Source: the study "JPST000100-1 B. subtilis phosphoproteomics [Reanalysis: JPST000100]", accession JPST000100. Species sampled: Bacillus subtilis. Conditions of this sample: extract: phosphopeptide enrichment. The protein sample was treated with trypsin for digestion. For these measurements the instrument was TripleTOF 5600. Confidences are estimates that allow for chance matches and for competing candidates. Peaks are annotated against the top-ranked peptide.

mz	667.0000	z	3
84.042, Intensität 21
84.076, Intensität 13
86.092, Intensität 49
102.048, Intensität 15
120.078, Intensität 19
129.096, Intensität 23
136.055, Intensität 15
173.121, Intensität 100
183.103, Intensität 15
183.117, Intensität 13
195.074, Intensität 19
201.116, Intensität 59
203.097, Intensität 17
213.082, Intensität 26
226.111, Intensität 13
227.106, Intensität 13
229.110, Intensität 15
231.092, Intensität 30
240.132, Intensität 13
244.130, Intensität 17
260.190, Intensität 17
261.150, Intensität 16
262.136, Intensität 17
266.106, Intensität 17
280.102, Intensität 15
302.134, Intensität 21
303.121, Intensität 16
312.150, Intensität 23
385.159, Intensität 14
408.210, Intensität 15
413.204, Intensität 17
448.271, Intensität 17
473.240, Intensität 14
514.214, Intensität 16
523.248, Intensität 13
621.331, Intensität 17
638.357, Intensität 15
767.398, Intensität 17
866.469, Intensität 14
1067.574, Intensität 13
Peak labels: 448.271 y(4)+ | 638.357 y(5)+ | 767.398 y(6)+ | 866.469 y(7)+ | 621.331 y(5)-NH3+
Leading candidate: SIVTEATETSNVEW(+3.99)STLK
Certainty: 0.40